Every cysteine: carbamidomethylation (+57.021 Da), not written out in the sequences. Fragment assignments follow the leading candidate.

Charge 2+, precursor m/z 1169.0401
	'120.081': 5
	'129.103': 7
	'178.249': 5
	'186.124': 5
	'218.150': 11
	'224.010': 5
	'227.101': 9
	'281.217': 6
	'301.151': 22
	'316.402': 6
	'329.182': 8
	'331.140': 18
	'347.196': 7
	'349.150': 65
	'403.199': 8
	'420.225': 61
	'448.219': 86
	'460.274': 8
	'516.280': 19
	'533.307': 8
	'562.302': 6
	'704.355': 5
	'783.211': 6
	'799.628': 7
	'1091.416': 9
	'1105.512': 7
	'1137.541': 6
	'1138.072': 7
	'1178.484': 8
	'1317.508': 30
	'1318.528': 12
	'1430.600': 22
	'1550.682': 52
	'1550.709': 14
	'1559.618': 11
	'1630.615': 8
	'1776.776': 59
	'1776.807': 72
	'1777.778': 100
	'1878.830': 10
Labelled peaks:
120.081	imm F
129.103	y1-18
218.150	y2
227.101	internal-PE
301.151	internal-SNV
329.182	y3-18
331.140	b3-18
347.196	y3
349.150	b3
420.225	a4
448.219	b4
460.274	y4
704.355	y6
1178.484	y10
1550.682	y13
1776.776	y15
1777.778	y15 isotope
Interpretation: FSNVIPEPFKDEDDEDIEAK (prob. 90%)
Calculated monoisotopic mass: 2336.0696 Da; Precursor error: -1.7 ppm; Backbone bonds with an ion: 9 of 19; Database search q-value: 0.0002; From protein: 25S rRNA (Cytosine-C(5))-methyltransferase nop2 (LOC113505801, A0A7E5WUC3); Residues: 625-644; Observed mass: 2336.066 Da; Residues the ladder does not order: F1-N3, P6-E7, P8-K10, D11-D14, E15-D16, A19-K20

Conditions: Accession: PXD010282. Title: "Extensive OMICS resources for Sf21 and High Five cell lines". Species in the dataset: Spodoptera frugiperda and Trichoplusia ni. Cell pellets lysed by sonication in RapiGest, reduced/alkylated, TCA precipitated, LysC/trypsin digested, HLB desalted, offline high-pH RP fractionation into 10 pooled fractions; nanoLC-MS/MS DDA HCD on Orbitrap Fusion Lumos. Recorded for this sample: strain: High Five; material: cells; extract: tryptic peptides, high pH reversed-phase prefractionated; method: MaxQuant Andromeda peak list, HCD FTMS. The sample was digested using trypsin. The software merged each recognised isotope cluster into one peak at charge 1.